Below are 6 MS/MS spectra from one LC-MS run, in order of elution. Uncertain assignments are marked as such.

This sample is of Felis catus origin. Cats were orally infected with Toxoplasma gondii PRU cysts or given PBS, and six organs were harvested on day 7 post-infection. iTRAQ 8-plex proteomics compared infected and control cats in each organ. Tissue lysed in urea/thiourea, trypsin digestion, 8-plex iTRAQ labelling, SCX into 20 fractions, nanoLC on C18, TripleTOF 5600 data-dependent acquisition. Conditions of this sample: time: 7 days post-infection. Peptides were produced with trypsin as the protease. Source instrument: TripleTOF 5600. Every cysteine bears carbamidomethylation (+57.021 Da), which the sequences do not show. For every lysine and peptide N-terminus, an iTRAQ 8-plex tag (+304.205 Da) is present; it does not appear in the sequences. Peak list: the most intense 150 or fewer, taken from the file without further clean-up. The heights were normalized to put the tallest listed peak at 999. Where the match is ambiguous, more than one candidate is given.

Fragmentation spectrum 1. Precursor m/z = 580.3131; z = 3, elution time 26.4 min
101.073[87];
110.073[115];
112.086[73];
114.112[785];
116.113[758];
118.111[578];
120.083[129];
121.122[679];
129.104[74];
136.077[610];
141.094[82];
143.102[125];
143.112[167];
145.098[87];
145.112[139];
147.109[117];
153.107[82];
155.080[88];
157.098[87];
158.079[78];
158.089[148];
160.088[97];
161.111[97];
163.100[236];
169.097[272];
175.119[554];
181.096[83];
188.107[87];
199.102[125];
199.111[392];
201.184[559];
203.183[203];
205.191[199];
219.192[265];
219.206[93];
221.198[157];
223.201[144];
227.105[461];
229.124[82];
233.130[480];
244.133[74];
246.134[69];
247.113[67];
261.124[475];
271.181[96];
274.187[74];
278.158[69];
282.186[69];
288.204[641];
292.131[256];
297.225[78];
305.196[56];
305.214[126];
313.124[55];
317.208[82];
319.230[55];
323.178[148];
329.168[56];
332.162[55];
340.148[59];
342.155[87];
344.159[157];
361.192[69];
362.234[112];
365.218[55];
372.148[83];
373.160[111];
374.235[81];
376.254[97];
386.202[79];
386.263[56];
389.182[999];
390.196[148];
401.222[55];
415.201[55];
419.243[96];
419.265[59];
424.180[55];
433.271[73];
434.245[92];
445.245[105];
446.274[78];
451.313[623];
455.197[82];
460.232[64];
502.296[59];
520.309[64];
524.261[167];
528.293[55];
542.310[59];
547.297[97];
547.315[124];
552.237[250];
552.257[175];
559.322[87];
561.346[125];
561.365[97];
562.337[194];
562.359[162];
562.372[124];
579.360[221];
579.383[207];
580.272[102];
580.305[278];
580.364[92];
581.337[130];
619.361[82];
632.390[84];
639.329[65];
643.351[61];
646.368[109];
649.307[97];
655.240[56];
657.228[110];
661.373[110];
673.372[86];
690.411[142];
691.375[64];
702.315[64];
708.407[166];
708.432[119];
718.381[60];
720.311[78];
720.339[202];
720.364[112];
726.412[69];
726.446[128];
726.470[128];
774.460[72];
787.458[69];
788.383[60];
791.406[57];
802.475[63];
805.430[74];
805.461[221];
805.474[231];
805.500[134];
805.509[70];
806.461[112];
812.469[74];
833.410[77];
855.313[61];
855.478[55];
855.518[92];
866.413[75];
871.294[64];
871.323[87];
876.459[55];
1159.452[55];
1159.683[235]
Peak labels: -
What it could be: unknown

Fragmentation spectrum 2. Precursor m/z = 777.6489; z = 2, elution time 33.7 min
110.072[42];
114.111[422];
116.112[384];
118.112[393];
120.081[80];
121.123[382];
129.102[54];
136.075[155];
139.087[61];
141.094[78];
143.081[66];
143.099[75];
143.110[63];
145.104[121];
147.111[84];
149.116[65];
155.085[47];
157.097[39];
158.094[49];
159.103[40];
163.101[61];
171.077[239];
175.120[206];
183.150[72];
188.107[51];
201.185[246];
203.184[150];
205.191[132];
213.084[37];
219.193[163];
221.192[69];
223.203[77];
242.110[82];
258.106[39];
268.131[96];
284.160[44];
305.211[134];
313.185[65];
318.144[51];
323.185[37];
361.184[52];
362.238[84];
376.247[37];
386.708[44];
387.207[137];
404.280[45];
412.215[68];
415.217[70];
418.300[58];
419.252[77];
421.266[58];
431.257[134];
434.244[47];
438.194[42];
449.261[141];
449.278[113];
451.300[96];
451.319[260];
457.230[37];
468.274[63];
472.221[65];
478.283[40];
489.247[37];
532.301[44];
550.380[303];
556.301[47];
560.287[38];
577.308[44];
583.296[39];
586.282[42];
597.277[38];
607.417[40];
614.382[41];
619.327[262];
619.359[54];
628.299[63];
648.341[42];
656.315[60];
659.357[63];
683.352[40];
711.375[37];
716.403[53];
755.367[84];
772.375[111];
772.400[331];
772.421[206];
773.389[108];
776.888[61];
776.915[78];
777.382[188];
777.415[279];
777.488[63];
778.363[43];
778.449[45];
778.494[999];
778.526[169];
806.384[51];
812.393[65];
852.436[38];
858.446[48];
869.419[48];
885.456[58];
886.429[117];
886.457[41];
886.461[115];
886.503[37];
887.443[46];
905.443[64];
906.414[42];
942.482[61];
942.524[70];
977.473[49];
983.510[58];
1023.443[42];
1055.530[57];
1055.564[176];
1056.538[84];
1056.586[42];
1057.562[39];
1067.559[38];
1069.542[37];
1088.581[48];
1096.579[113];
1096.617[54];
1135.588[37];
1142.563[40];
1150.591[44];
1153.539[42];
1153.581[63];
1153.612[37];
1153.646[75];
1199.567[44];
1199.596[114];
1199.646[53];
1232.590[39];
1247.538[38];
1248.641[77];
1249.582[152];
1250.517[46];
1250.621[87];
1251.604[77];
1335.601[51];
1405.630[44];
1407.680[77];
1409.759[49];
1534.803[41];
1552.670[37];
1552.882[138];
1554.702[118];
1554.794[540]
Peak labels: -
What it could be: unidentified

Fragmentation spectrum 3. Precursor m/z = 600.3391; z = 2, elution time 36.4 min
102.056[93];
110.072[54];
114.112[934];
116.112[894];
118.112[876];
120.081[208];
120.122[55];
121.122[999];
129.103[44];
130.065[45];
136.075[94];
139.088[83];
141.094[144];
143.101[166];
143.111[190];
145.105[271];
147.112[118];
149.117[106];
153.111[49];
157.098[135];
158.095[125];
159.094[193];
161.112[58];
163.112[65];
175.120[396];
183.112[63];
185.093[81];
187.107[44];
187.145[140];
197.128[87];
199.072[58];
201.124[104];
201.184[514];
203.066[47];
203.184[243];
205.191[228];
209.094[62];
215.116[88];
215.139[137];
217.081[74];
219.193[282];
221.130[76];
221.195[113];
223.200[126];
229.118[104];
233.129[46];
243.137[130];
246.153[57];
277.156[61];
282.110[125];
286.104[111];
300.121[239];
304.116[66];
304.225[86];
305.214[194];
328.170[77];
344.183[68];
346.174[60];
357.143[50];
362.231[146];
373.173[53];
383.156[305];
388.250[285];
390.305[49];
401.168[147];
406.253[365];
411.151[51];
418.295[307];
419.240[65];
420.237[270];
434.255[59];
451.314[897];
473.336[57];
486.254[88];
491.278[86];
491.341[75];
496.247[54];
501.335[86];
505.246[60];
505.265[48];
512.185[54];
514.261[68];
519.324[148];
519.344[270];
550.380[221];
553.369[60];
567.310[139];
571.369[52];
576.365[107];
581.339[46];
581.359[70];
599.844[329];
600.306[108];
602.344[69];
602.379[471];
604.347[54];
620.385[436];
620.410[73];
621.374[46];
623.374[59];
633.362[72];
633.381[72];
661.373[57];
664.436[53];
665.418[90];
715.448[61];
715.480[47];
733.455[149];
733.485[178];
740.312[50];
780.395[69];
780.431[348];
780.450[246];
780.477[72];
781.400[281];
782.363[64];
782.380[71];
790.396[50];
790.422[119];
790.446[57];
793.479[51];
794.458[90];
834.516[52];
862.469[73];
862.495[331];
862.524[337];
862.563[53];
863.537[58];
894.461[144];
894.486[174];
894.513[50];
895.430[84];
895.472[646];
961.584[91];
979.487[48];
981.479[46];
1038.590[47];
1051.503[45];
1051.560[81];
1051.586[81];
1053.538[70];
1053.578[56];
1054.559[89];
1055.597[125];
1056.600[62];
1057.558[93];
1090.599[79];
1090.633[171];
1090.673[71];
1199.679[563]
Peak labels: -
What it could be: unassigned

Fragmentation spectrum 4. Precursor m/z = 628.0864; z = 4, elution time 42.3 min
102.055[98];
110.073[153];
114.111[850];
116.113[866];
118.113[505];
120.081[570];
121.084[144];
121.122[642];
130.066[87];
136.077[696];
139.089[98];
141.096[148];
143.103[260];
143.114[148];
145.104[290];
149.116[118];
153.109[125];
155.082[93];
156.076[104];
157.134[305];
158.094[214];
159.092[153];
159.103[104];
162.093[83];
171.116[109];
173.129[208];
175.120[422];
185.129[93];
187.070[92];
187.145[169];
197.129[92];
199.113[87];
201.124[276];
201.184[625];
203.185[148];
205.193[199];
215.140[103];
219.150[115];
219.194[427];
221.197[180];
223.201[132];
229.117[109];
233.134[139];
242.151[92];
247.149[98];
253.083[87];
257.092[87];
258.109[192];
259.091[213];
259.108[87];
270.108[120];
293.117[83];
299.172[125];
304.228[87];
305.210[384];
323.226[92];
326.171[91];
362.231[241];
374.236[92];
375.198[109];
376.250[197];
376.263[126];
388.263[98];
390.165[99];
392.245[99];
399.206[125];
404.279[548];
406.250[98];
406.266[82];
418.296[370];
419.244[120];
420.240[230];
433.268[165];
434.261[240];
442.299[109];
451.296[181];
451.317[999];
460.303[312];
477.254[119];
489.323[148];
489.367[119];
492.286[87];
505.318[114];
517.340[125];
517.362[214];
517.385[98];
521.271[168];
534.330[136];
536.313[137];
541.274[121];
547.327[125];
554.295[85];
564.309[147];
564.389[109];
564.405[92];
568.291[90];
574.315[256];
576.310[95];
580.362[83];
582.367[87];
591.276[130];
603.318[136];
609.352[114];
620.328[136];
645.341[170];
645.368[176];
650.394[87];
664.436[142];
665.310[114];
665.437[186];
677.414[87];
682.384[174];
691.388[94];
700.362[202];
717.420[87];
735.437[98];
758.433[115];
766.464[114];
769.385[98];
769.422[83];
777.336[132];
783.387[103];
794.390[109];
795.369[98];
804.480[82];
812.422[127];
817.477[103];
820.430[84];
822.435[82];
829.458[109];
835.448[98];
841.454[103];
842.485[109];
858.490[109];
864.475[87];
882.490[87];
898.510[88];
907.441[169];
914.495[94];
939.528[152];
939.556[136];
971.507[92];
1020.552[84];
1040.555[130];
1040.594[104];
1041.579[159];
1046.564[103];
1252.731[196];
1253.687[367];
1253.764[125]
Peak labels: -
What it could be: no peptide assigned

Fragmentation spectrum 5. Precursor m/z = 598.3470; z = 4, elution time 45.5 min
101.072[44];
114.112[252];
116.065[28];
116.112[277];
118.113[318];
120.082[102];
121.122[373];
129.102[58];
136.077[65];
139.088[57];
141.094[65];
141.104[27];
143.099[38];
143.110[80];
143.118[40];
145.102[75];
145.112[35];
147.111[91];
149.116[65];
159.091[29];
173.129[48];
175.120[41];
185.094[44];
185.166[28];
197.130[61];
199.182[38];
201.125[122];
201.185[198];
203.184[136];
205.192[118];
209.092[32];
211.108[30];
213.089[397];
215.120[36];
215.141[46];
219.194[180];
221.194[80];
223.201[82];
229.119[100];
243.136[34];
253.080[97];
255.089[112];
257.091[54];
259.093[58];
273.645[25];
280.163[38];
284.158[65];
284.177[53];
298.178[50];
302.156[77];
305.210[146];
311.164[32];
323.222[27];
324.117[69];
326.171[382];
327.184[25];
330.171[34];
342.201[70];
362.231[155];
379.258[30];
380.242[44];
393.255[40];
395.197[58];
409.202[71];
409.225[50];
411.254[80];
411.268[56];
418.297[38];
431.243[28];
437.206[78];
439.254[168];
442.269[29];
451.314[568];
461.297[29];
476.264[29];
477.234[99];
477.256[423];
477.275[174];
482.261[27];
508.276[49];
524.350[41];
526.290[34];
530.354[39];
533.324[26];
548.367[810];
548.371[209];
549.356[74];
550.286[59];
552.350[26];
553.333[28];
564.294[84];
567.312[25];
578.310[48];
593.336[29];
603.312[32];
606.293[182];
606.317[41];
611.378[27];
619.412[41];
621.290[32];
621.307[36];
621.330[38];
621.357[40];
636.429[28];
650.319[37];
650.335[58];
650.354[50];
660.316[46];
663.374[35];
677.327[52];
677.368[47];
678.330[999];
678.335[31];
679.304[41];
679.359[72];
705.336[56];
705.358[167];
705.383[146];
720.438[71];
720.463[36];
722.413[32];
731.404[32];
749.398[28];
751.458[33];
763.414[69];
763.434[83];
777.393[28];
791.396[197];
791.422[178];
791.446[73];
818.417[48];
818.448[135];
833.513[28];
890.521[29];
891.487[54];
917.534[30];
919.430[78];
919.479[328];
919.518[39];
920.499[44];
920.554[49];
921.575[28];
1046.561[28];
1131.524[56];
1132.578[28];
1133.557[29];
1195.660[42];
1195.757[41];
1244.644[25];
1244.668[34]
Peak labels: -
What it could be: unknown

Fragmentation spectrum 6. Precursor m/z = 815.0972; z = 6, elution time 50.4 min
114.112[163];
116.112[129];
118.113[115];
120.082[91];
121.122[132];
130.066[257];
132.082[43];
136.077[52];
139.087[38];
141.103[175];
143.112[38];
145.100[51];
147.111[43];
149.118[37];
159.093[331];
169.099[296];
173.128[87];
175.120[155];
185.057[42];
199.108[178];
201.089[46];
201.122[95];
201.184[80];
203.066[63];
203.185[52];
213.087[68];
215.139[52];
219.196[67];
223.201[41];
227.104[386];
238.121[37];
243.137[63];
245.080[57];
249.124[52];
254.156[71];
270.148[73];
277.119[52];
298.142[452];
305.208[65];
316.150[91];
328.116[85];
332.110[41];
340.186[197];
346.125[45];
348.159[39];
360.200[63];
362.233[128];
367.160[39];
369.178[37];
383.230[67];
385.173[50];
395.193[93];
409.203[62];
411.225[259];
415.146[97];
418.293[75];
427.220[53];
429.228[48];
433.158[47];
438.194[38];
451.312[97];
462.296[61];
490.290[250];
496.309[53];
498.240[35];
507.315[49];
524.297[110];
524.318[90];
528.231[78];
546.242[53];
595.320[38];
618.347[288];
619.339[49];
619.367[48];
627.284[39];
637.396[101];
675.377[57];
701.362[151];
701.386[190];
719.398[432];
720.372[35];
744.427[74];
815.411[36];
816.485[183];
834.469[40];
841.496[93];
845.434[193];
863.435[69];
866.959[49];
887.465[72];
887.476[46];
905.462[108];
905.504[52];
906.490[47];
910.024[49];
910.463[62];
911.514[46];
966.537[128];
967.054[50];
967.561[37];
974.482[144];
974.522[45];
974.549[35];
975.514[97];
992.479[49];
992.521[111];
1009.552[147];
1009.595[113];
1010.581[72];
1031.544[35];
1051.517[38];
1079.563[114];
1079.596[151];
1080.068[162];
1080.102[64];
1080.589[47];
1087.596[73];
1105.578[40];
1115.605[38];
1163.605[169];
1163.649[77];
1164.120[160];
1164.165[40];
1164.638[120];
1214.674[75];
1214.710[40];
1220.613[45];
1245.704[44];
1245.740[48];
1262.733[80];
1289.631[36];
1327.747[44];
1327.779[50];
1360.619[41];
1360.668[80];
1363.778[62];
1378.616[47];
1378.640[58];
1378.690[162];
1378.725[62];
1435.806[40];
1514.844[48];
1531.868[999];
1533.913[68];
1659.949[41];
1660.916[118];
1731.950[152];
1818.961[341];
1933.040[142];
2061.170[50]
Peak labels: -
What it could be: unidentified